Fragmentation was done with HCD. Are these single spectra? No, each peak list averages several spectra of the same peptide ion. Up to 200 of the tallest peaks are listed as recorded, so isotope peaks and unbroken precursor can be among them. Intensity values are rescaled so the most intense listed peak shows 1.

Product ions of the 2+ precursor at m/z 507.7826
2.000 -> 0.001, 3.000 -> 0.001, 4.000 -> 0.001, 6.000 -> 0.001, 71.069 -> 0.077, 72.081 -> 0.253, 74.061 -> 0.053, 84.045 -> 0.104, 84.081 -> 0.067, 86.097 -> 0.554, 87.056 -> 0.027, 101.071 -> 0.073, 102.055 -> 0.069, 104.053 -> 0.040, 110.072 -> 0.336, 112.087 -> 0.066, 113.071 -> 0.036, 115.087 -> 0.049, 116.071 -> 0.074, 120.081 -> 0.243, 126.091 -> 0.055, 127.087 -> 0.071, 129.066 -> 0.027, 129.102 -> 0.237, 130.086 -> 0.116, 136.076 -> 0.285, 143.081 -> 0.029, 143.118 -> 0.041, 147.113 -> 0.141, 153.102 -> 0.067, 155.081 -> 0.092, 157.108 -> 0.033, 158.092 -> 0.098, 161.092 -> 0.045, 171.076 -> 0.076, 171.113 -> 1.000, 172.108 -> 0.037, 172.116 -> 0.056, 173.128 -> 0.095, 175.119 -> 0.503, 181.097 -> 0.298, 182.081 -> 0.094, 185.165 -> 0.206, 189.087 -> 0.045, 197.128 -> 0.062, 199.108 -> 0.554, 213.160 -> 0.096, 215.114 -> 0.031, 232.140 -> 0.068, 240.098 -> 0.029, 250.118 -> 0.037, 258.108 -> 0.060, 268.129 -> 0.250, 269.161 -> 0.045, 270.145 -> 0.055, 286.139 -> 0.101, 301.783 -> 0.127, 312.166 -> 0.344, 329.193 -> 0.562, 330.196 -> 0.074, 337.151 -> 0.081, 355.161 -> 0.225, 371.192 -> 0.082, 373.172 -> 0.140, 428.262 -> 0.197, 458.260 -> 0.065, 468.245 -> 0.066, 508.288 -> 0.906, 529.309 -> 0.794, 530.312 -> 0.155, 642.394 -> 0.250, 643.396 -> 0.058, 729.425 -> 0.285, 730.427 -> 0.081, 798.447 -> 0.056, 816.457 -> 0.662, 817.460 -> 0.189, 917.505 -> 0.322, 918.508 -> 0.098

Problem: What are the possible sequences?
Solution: PTSSITVPGR
How sure: 0.99

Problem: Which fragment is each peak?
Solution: immonium V = 72.081; immonium T = 74.061; immonium L/I = 86.097; immonium R-NH3 = 112.087; internal PG-CO = 127.087; internal PG = 155.081; y_1-H2O+ = 157.108; y_1-NH3+ = 158.092; internal TS-CO = 161.092; internal TS-H2O = 171.076; a_2+ = 171.113; a_2+ isotope = 172.116; y_1+ = 175.119; b_2-H2O+ = 181.097; internal TS = 189.087; internal VP = 197.128; b_2+ = 199.108; y_2-NH3+ = 215.114; y_2+ = 232.140; b_3-H2O+ = 268.129; b_3+ = 286.139; y_3-NH3+ = 312.166; y_3+ = 329.193; y_3+ isotope = 330.196; b_4-H2O+ = 355.161; b_4+ = 373.172; y_4+ = 428.262; b_5-H2O+ = 468.245; y_5+ = 529.309; y_5+ isotope = 530.312; y_6+ = 642.394; y_6+ isotope = 643.396; y_7+ = 729.425; y_7+ isotope = 730.427; y_8-H2O+ = 798.447; y_8+ = 816.457; y_8+ isotope = 817.460; y_9+ = 917.505; y_9+ isotope = 918.508

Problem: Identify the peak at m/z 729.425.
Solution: The ion y_7+ accounts for m/z 729.425: the last 7 residues (SITVPGR), charge 1+.